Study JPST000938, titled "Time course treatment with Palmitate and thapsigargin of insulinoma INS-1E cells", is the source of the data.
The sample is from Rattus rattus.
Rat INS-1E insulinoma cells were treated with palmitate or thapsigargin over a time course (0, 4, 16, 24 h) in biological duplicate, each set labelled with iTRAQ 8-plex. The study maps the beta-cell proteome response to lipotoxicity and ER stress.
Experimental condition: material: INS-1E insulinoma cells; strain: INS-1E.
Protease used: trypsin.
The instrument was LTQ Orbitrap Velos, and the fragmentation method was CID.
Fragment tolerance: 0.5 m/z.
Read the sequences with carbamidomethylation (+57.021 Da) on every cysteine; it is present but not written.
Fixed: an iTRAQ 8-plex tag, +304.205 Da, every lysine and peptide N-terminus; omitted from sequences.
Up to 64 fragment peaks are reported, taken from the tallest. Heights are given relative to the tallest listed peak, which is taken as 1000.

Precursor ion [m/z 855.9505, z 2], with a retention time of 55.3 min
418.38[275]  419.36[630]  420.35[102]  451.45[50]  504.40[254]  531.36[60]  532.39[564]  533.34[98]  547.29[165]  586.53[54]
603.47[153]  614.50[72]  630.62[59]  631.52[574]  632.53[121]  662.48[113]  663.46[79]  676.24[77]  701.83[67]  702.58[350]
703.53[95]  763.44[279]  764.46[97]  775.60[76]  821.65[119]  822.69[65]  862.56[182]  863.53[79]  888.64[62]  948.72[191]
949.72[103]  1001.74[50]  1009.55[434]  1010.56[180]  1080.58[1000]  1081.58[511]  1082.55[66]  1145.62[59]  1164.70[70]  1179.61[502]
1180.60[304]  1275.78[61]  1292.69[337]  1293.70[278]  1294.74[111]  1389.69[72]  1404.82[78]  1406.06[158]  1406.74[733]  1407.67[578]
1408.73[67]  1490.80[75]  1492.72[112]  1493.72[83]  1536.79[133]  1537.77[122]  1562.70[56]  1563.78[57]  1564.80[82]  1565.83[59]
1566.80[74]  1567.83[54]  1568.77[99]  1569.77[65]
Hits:
* NLVAFVSEEAGDR, probability 99%
PTMs: only the fixed ones
Chemical formula: C67[13C]7H119N20[15N]O25
Calculated monoisotopic mass: 1709.8891 Da
Precursor mass error: -1.6 ppm
Cleavages seen: 10 of 12
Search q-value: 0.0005
Protein: RCG42703, isoform CRA_a (Psmg3, A6K1T8)
Assigned peaks: 1080.58 -> y10, 419.36 -> b1, 631.52 -> b3, 532.39 -> b2, 1081.58 -> y10 13C, 1179.61 -> y11, 1009.55 -> y9, 702.58 -> b4, 1292.69 -> y12, 1180.60 -> y11 13C, 763.44 -> y7, 418.38 -> y4, 504.40 -> a2, 948.72 -> b6, 862.56 -> y8, 1010.56 -> y9 13C, 547.29 -> y5, 603.47 -> a3, 1536.79 -> b12, 1537.77 -> b12 13C, 632.53 -> b3 13C, 821.65 -> a5, 949.72 -> b6 13C, 420.35 -> b1 13C, 533.34 -> b2 13C, 764.46 -> y7 13C, 703.53 -> b4 13C, 863.53 -> y8 13C, 1404.82 -> b11-NH3, 676.24 -> y6, 614.50 -> b3-NH3, 1164.70 -> b8